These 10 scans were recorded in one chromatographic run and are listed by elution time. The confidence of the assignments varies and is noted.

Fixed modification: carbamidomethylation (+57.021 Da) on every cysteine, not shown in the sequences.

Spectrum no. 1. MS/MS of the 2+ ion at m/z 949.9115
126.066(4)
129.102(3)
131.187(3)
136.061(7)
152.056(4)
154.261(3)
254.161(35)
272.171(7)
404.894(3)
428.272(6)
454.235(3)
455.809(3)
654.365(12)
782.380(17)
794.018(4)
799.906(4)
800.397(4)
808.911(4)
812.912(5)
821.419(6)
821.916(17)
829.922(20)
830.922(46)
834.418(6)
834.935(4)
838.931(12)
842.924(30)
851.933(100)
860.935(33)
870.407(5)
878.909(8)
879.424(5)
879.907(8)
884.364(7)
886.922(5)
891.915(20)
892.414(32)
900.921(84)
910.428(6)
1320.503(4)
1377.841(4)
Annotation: parent-H3PO4^2 (900.921) | b2 (254.161) | b8-H2O (782.380) | y5 (654.365) | y2 (272.171) | y3 (428.272) | b9-H2O (879.424) | b8 (800.397) | b4 (454.235)
Interpretation: RPAEATSSPT[Phospho]S[Phospho]PERPR, 40%; RPAEATSS[Phospho]PTS[Phospho]PERPR, 30%; RPAEATS[Phospho]SPTS[Phospho]PERPR, 5%; RPAEAT[Phospho]SSPTS[Phospho]PERPR, 5%
From protein: Multiple myeloma tumor-associated protein 2 (MMTAG2, Q9BU76)

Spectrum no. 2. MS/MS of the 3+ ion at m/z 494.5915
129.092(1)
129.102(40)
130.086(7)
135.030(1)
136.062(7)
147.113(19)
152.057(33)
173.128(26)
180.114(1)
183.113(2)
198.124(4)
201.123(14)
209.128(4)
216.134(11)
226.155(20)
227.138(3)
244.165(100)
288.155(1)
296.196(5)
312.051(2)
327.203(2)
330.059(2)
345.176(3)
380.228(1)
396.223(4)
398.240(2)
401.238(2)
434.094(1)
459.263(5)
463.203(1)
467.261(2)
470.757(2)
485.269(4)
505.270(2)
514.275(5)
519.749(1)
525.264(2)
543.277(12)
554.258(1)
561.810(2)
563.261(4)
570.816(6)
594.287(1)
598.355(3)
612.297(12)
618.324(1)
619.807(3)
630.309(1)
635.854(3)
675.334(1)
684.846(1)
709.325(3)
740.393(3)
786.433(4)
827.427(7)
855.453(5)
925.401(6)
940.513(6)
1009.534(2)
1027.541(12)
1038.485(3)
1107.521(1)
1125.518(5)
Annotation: y2 (244.165) | y1-H2O (129.102) | a2 (173.128) | y2-H2O (226.155) | y1 (147.113) | b2 (201.123) | internal-PTKTD (543.277) | internal-SK (216.134) | y1-NH3 (130.086) | b11-H3PO4^2 (570.816) | y8-H3PO4 (855.453) | b3-H2O (296.196) | y7 (786.433) | internal-SK-H2O (198.124) | y12-H3PO4^2 (635.854) | internal-KTD (345.176) | b11^2 (619.807) | b6-H3PO4 (598.355) | y2-NH3 (227.138) | internal-PTK (327.203) | b2-H2O (183.113) | b4 (401.238) | internal-SLS (288.155) | y12^2 (684.846)
Interpretation: ISLSKS[Phospho]PTKTDPK, 98%
Formula: C61H109N16O24P | Error: -0.8 ppm | From protein: DBIRD complex subunit ZNF326 (ZNF326, Q5BKZ1)

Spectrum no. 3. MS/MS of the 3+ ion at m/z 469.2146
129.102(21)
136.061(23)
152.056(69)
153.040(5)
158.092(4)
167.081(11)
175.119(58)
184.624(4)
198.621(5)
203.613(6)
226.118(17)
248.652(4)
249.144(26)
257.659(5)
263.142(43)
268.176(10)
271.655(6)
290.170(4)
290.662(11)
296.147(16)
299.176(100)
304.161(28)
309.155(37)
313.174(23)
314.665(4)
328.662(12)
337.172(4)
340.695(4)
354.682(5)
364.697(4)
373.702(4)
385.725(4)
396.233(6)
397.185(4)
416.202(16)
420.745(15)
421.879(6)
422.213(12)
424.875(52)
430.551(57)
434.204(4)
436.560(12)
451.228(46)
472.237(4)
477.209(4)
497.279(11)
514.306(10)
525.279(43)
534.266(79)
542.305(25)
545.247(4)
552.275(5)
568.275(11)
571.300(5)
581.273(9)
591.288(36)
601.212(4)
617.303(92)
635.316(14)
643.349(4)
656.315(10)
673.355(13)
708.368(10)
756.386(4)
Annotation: y4-H2O (534.266) | y1 (175.119) | y3 (451.228) | b4-NH3 (525.279) | b4-NH3^2 (263.142) | y2 (304.161) | b4 (542.305) | y3^2 (226.118) | y5-H3PO4 (635.316) | b5-NH3^2 (328.662) | parent-H3PO4^3 (436.560) | b5-NH3 (656.315) | b2-NH3 (268.176) | a4 (514.306) | b3-NH3 (396.233) | b4^2 (271.655) | b3-NH3^2 (198.621) | y4 (552.275) | b6-H3PO4 (756.386) | internal-RQEM (545.247) | y3-NH3 (434.204) | b5^2 (337.172) | y1-NH3 (158.092)
Interpretation: KRQEMT[Phospho]TFER, 50%; KRQEMTT[Phospho]FER, 50%
From protein: Germinal center-associated signaling and motility-like protein (GCSAML, Q5JQS6)

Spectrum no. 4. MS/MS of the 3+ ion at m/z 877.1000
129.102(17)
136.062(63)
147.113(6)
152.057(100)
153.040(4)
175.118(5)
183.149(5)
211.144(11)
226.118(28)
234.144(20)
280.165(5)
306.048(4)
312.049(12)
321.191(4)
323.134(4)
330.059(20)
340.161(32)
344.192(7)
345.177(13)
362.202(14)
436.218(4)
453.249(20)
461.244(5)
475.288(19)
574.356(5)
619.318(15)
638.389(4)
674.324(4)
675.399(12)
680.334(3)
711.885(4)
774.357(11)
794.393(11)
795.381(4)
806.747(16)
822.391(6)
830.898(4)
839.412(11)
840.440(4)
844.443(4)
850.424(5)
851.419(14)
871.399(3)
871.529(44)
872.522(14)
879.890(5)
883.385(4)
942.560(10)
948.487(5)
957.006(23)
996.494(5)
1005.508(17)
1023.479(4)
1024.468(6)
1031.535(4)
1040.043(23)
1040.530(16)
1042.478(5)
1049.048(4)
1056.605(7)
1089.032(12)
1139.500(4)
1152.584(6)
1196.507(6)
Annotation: y8 (871.529) | internal-PQN (340.161) | y19-H3PO4^2 (1040.043) | y17^2 (957.006) | b4 (453.249) | y2 (234.144) | y4 (475.288) | y1-H2O (129.102) | b6-H3PO4 (619.318) | y3 (362.202) | y3-NH3 (345.177) | y19^2 (1089.032) | y6 (675.399) | b2 (211.144) | y22^3 (839.412) | y9 (942.560) | y3-H2O (344.192) | y10 (1056.605) | y1 (147.113) | a2 (183.149) | b15^2 (879.890) | y5 (574.356) | y17-NH3^2 (948.487) | b3-H2O (321.191) | b15-H3PO4^2 (830.898) | parent-H3PO4^3 (844.443) | b12-H3PO4^2 (674.324) | b4-NH3 (436.218) | b14-H3PO4^2 (795.381) | y13-H2O^2 (711.885) | internal-PVTVIQ (638.389)
Interpretation: IPQNPS[Phospho]PHTHQQQNAPVTVIQSK, 99%
Formula: C110H178N35O38P | Error: -1.1 ppm | From protein: AT-rich interactive domain-containing protein 2 (ARID2, Q68CP9)

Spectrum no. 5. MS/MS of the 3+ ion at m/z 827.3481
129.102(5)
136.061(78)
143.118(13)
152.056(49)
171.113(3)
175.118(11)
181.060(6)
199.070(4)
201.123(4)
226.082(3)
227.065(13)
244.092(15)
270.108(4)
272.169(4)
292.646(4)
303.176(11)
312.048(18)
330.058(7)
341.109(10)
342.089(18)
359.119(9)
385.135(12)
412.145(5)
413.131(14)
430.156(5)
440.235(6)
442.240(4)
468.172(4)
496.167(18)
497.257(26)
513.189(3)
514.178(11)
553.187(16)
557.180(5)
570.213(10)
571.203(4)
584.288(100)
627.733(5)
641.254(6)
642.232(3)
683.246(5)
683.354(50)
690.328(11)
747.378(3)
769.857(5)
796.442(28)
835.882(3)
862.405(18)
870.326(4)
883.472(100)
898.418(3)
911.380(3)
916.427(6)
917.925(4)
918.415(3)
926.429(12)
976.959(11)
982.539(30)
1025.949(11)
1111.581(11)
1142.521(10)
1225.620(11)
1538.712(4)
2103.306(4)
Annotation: y8 (883.472) | y5 (584.288) | y6 (683.354) | y9 (982.539) | y7 (796.442) | y4 (497.257) | b3-NH3 (342.089) | y16-H3PO4^2 (862.405) | b2 (244.092) | b4-NH3 (413.131) | b2-NH3 (227.065) | y18-H3PO4^2 (926.429) | y19-H3PO4^2 (976.959) | y2 (303.176) | y11 (1225.620) | y10 (1111.581) | y1 (175.118) | b5-NH3 (514.178) | y19^2 (1025.949) | b6-H2O (570.213) | b3-H2O (341.109) | b3 (359.119) | b7-H2O (641.254) | y3 (440.235) | b4-H2O (412.145) | y14-H3PO4^2 (769.857) | b4 (430.156) | y5^2 (292.646) | y8^2 (442.240) | y14-H3PO4 (1538.712) | b6-NH3 (571.203) | internal-SL (201.123) | b2-H2O (226.082) | b7-NH3 (642.232) | b5-H2O (513.189)
Interpretation: QDDATGAGQDS[Phospho]ENEVSLVSGHQR, 99%
Formula: C94H151N32O45P | Error: -1.0 ppm | From protein: Ankyrin-1 (ANK1, P16157)

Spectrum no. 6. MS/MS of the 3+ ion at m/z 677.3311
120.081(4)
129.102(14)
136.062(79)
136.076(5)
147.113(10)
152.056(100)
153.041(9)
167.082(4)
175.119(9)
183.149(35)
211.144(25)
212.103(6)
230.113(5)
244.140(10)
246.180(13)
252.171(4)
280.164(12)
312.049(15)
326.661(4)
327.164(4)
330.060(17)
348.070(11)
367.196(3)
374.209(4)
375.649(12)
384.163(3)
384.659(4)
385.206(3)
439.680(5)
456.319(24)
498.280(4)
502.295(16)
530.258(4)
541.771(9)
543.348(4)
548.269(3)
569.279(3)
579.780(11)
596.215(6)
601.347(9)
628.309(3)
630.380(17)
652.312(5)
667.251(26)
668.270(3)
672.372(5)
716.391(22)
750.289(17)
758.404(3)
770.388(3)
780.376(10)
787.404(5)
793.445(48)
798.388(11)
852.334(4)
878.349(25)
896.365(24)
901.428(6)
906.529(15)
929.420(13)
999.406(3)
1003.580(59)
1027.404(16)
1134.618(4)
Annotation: y9 (1003.580) | y7 (793.445) | internal-PL-CO (183.149) | b6 (667.251) | b8-H2O (878.349) | internal-PL (211.144) | b8 (896.365) | y4 (456.319) | b7-H2O (750.289) | y6 (630.380) | b9 (1027.404) | y9^2 (502.295) | y8 (906.529) | y1-H2O (129.102) | b9-H3PO4 (929.420) | y2 (246.180) | b7-H2O^2 (375.649) | b8-H3PO4 (798.388) | b2 (244.140) | y1 (147.113) | internal-TQ-H2O (212.103) | b5 (596.215) | immonium Y (136.076) | internal-TQ (230.113) | b8-H2O^2 (439.680) | y10 (1134.618) | y5 (543.348) | b7^2 (384.659) | internal-PLY (374.209) | a9 (999.406) | b6-H3PO4 (569.279) | internal-PLYSS (548.269) | internal-SSPI (385.206)
Interpretation: RSS[Phospho]QGATQMPLYSSPIVK, 90%; RS[Phospho]SQGATQMPLYSSPIVK, 10%
Formula: C84H141N24O30PS | Error: +0.5 ppm | From protein: Hormone-sensitive lipase (LIPE, Q05469)

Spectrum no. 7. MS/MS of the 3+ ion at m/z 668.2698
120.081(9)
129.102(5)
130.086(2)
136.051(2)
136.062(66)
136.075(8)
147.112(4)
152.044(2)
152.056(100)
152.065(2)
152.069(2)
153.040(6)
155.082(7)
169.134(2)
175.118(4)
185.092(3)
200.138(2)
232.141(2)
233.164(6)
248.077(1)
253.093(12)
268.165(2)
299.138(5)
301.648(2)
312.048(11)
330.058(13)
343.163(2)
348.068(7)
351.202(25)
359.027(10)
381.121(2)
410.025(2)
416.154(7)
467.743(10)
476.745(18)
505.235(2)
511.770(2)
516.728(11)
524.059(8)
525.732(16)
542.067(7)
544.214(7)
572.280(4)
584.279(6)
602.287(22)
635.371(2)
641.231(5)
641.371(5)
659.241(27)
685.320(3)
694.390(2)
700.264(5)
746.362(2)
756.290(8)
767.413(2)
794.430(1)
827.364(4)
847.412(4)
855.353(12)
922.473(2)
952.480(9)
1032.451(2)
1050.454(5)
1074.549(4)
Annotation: b5 (659.241) | internal-PVPG (351.202) | y6-H3PO4 (602.287) | y10-H3PO4^2 (525.732) | b2 (253.093) | b7 (855.353) | immonium Y (136.075) | b6 (756.290) | b3 (416.154) | b4 (544.214) | b5-H2O (641.231) | y6 (700.264) | y10-H3PO4 (1050.454) | a7 (827.364) | y1 (175.118) | y6-H3PO4^2 (301.648) | internal-PGI (268.165) | y5-H3PO4 (505.235)
Interpretation: DHYQDPVPGIT[Phospho]PSS[Phospho]SSR, 25%; DHYQDPVPGIT[Phospho]PS[Phospho]SSSR, 25%; DHYQDPVPGIT[Phospho]PSSS[Phospho]SR, 25%; DHYQDPVPGIT[Phospho]PSSSS[Phospho]R, 25%
From protein: Transcription elongation factor SPT6 (SUPT6H, Q7KZ85)

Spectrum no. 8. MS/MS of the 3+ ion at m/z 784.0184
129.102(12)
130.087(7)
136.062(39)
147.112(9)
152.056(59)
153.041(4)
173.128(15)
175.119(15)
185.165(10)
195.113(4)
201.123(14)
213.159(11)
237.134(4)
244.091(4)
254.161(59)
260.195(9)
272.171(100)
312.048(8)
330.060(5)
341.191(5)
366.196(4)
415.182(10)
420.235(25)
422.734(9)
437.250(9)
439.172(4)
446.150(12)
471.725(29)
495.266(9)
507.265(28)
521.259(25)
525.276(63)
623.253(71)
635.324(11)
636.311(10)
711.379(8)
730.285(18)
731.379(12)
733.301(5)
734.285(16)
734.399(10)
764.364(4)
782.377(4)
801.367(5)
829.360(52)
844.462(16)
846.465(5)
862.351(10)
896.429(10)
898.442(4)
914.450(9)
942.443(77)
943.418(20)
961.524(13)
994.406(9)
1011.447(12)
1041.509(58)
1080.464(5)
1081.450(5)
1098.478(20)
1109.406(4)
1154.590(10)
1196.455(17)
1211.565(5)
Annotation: y2 (272.171) | b8 (942.443) | y5 (623.253) | y5-H3PO4 (525.276) | b2 (254.161) | b9 (1041.509) | b7 (829.360) | b8^2 (471.725) | b4-H3PO4 (420.235) | b9^2 (521.259) | y10-H3PO4 (1098.478) | b6 (730.285) | y10 (1196.455) | y6-NH3 (734.285) | b8-H3PO4 (844.462) | y1 (175.119) | internal-LS-CO (173.128) | internal-LS (201.123) | b7-H3PO4 (731.379) | y9-H3PO4 (1011.447) | internal-SDNE (446.150) | internal-VI (213.159) | internal-VI-CO (185.165) | y7-H2O (862.351) | y8-H3PO4 (896.429) | b10 (1154.590) | b7^2 (415.182) | a8 (914.450) | y8 (994.406) | b8-H3PO4^2 (422.734) | y6-H2O (733.301) | a7 (801.367) | y11-H3PO4 (1211.565) | y3-H3PO4 (341.191) | internal-NE (244.091) | y3 (439.172) | internal-PP (195.113) | y7-H3PO4 (782.377) | b2-NH3 (237.134) | b7-H3PO4^2 (366.196)
Interpretation: RPPS[Phospho]PDVIVLSDNEQPSS[Phospho]PR, 98%
Formula: C93H154N28O39P2 | Error: -3.0 ppm | From protein: Transcriptional repressor p66-alpha (GATAD2A, Q86YP4)

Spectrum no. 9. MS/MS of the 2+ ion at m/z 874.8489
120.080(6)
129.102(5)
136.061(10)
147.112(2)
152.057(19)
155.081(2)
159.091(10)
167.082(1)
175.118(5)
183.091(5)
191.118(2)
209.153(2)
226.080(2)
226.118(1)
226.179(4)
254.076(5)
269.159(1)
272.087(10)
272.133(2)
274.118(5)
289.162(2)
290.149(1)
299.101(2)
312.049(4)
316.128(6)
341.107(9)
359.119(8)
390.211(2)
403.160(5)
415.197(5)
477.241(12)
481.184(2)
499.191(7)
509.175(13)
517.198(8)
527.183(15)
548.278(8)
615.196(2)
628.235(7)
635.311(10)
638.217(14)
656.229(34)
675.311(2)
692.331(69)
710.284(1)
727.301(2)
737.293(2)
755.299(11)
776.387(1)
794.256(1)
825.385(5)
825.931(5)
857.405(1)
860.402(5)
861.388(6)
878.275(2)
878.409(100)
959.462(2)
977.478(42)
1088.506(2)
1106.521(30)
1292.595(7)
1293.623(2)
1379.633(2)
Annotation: y8 (878.409) | y7 (692.331) | y9 (977.478) | y10 (1106.521) | y4 (477.241) | immonium W (159.091) | y6 (635.311) | b3-H3PO4 (272.087) | b4-H3PO4 (359.119) | y5 (548.278) | y11 (1292.595) | y8-NH3 (861.388) | internal-WE (316.128) | internal-WEV (415.197) | y1 (175.118) | y8-H2O (860.402) | internal-SW (274.118) | internal-SWE (403.160) | y3 (390.211) | y10-H2O (1088.506) | y9-H2O (959.462) | y7-NH3 (675.311) | y2 (289.162) | y12 (1379.633) | y2-NH3 (272.133)
Interpretation: SS[Phospho]DSWEVWGSASTNR, 50%; S[Phospho]SDSWEVWGSASTNR, 40%; SSDS[Phospho]WEVWGSASTNR, 5%
From protein: ADP-ribosylation factor GTPase-activating protein 1 (ARFGAP1, Q8N6T3)

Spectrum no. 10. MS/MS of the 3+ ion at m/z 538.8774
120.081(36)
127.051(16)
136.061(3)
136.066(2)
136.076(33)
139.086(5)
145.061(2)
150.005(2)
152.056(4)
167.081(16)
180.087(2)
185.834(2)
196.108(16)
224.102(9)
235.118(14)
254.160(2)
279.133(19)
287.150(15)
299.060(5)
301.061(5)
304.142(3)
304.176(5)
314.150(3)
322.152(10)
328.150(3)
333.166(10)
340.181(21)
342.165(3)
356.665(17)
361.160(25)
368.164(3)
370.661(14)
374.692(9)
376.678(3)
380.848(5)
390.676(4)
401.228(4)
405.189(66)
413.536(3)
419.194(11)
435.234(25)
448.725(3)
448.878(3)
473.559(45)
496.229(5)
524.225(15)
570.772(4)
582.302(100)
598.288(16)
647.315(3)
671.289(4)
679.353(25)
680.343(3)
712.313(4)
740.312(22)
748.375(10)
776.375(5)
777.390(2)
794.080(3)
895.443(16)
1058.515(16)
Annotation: y4 (582.302) | immonium F (120.081) | immonium Y (136.076) | y5 (679.353) | y3 (435.234) | b4-H3PO4 (361.160) | y5^2 (340.181) | y2 (279.133) | b2-H3PO4 (127.051) | y7-H3PO4 (895.443) | y9-H3PO4^2 (598.288) | y8-H3PO4 (1058.515) | b5-H3PO4 (524.225) | internal-PH (235.118) | y6-H3PO4 (748.375) | y6-H3PO4^2 (374.692) | b3-H3PO4 (224.102) | internal-FR (304.176) | internal-PFR (401.228) | b6-H3PO4 (671.289) | internal-RP (254.160)
Interpretation: GS[Phospho]PHYFS[Phospho]PFRPY, 99%
Formula: C71H93N17O23P2 | Error: -0.1 ppm | From protein: Serine/arginine-rich splicing factor 9 (SRSF9, Q13242)

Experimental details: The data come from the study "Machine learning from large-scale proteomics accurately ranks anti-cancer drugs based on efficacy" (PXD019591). organism=Homo sapiens. Sample details: material: cancer cell line. Proteolysis: trypsin. How were the spectra acquired? On Q Exactive Plus, using HCD.